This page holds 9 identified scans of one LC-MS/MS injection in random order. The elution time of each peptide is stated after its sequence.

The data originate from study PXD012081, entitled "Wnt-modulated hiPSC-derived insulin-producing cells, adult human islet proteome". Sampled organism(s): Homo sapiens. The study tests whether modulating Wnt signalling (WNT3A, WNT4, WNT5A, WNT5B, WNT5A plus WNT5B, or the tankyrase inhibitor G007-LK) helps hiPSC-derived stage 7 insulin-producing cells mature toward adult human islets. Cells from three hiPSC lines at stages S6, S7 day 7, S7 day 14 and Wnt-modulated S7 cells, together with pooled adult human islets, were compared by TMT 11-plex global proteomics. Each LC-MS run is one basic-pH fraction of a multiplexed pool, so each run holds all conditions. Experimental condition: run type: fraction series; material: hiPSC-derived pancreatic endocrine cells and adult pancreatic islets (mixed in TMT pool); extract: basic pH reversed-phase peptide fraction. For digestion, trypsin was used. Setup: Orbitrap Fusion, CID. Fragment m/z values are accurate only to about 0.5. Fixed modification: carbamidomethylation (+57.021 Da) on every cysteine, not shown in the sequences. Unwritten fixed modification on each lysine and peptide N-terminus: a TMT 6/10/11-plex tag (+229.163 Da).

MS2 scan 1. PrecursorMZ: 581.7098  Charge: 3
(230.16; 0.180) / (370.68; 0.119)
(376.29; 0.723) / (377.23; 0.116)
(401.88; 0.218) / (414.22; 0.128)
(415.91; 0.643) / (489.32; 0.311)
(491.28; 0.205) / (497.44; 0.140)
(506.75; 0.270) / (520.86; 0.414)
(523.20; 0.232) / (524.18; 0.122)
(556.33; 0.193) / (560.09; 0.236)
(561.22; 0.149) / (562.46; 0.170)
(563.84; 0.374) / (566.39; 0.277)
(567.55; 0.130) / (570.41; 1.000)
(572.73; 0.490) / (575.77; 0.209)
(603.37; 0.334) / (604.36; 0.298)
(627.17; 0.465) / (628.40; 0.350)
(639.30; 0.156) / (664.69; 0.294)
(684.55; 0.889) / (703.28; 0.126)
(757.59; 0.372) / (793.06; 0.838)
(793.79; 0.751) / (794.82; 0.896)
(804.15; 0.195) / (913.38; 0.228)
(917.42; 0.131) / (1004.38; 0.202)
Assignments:
mz,ion
376.29,y1
491.28,y2
604.36,y3
664.69,y8^2+
415.91,b3^2+
520.86,b5^2+
570.41,b6^2+
627.17,b7^2+
684.55,b8^2+
575.77,parent-18^3+
377.23,y1 13C
Putative peptide: WGKPLVIDK
Assignment confidence: firm
Other contenders: -
Elution time: 100.3 minutes

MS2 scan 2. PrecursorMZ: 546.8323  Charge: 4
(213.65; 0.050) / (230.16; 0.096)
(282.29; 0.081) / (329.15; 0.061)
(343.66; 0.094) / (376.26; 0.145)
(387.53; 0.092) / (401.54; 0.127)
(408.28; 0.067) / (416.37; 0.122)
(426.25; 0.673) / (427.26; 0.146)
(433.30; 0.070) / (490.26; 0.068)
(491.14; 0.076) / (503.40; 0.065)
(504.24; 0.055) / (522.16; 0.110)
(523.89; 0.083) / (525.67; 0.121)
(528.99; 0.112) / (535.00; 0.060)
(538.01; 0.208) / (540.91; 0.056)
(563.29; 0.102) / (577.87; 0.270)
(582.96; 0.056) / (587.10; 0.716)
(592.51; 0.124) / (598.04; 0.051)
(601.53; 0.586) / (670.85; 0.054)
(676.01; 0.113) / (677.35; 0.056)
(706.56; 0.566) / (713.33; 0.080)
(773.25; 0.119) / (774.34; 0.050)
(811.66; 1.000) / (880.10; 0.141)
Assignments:
mz,ion
329.15,y3
426.25,y4
213.65,y4^2+
563.29,y5
282.29,y5^2+
773.25,y7
713.33,b5
601.53,b7^2+
706.56,b9^2+
811.66,b11^2+
880.10,b12^2+
587.10,b12^3+
408.28,y4-18
427.26,y4 13C
774.34,y7 13C
Putative peptide: GILAEMKPLPLHPPGR
Assignment confidence: firm
Other contenders: -
Elution time: 136.9 minutes

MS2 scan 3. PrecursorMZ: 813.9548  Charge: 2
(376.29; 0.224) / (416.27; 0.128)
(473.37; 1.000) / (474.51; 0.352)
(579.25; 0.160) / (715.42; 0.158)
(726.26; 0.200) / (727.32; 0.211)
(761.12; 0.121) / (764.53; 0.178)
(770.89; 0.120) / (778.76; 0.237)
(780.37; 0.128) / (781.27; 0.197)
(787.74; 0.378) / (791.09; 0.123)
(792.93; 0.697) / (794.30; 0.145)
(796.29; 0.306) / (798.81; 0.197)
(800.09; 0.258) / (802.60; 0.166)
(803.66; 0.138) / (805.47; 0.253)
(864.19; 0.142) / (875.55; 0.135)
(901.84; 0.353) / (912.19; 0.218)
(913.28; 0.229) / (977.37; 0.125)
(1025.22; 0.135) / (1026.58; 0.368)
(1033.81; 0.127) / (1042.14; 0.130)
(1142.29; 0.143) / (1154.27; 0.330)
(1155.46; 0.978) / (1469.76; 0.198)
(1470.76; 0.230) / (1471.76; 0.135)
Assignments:
mz,ion
376.29,y1
473.37,y2
715.42,y4
901.84,y5
416.27,b2
579.25,b3
726.26,b4
912.19,b5
1154.27,b7
474.51,y2 13C
Putative peptide: GEYFWLEPK
Assignment confidence: good
Other contenders: -
Elution time: 137.0 minutes

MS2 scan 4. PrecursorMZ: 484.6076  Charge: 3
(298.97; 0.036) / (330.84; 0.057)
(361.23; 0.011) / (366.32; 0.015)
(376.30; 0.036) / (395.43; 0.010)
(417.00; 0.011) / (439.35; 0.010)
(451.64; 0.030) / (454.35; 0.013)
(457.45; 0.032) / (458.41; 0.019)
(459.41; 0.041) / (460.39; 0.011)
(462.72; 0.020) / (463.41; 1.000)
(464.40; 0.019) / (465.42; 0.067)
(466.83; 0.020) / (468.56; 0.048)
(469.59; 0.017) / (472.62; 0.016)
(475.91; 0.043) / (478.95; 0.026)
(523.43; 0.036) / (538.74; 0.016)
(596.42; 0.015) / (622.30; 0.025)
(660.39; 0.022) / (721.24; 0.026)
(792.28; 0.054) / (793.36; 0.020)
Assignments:
mz,ion
376.30,y1
523.43,y2
660.39,y3
330.84,y3^2+
622.30,b3
721.24,b4
792.28,b5
465.42,b6^2+
793.36,b5 13C
Putative peptide: TYQVAHM(ox)K
Assignment confidence: firm
Other contenders: -
Elution time: 17.0 minutes

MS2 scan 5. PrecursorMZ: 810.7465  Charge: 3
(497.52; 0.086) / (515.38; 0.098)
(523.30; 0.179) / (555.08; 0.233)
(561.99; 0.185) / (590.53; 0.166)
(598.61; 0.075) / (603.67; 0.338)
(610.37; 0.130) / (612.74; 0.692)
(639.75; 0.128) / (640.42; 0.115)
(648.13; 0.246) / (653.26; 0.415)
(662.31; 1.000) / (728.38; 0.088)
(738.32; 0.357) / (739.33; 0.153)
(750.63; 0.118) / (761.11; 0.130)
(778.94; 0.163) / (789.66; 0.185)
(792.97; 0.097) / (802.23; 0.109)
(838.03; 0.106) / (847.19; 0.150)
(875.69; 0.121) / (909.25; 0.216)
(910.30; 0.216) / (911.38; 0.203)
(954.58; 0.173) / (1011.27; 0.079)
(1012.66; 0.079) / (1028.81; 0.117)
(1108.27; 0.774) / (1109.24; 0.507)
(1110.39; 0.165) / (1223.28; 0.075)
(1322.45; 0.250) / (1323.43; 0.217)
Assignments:
mz,ion
523.30,y5
610.37,y6
738.32,y8
910.30,y10
1011.27,y11
1108.27,y12
555.08,y12^2+
561.99,b6^2+
1223.28,b7
612.74,b7^2+
1322.45,b8
662.31,b8^2+
761.11,b10^2+
875.69,b13^2+
954.58,b15^2+
838.03,b12-18^2+
847.19,b12^2+ or b4-17
739.33,y8 13C
1109.24,y12 13C
1323.43,b8 13C
Putative peptide: RYWEEETVPTTAGASPGPPR
Assignment confidence: firm
Other contenders: -
Elution time: 55.2 minutes

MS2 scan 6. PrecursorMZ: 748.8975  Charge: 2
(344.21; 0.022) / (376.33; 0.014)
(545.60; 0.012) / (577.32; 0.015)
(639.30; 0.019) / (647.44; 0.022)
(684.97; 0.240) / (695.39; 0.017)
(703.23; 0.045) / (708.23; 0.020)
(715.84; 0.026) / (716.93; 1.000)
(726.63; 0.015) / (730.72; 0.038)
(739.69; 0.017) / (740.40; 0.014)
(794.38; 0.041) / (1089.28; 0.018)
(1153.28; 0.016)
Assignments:
mz,ion
376.33,y1
647.44,y4
794.38,y5
344.21,b1
703.23,b4
684.97,b4-18
Putative peptide: NPM(ox)DM(ox)GTIK
Assignment confidence: firm
Other contenders: -
Elution time: 22.3 minutes

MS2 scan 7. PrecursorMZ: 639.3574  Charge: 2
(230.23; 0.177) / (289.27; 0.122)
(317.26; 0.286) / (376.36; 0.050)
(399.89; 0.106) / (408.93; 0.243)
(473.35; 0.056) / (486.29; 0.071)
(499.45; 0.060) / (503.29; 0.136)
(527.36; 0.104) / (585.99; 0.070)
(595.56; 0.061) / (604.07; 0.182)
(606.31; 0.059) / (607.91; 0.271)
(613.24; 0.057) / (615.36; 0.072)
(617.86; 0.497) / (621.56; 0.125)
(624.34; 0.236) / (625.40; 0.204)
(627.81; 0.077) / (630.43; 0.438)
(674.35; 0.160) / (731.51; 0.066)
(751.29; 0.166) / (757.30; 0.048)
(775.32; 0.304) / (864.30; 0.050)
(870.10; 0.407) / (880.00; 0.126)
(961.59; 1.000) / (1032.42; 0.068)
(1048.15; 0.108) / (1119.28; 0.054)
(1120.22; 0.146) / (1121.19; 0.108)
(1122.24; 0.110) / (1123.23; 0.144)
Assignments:
mz,ion
503.29,y5
604.07,y6
751.29,y7
376.36,y7^2+
864.30,y8
961.59,y9
317.26,b1
527.36,b3
674.35,b4
775.32,b5
486.29,y5-17
757.30,b5-18
289.27,a1
499.45,a3
630.43,parent-18^2+
Putative peptide: SPIFTPSSGR
Assignment confidence: firm
Other contenders: -
Elution time: 38.3 minutes

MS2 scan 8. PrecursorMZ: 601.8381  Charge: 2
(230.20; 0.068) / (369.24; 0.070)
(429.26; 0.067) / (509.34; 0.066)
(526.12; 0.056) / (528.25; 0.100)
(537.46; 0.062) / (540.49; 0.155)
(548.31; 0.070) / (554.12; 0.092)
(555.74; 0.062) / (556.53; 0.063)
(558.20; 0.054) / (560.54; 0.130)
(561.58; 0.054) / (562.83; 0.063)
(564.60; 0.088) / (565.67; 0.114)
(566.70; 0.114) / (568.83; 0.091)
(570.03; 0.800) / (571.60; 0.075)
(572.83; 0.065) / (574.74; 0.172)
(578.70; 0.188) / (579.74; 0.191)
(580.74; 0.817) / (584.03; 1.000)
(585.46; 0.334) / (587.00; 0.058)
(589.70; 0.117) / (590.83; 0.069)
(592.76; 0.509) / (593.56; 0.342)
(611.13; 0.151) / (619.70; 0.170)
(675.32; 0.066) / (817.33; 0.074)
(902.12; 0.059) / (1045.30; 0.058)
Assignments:
mz,ion
675.32,y6
429.26,b3
528.25,b4
817.33,b7
369.24,y3-17
611.13,b5-18
592.76,parent-18^2+
Putative peptide: AGAVTSTPNR
Assignment confidence: firm
Other contenders: -
Elution time: 11.2 minutes

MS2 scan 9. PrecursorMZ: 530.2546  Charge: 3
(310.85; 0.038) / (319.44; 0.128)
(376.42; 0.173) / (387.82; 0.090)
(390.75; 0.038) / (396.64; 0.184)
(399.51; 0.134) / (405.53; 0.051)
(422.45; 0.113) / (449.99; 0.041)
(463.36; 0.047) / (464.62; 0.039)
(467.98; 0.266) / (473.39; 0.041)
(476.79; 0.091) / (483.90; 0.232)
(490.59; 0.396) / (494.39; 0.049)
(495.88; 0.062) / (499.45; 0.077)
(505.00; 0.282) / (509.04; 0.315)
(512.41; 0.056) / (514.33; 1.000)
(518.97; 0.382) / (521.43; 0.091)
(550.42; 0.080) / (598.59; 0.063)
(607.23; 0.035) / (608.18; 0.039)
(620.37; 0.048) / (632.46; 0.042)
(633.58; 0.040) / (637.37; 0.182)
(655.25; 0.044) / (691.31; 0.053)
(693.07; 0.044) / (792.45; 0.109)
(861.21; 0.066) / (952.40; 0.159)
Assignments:
mz,ion
376.42,y1
490.59,y2
637.37,y3
319.44,y3^2+
399.51,y4^2+
449.99,y5^2+
691.31,b4
792.45,b5
396.64,b5^2+
952.40,b6
476.79,b6^2+
550.42,b7^2+
607.23,b8^2+
473.39,y2-17
620.37,y3-17
387.82,b5-18^2+
467.98,b6-18^2+
Putative peptide: ADCDTCFNK
Assignment confidence: firm
Other contenders: -
Elution time: 29.1 minutes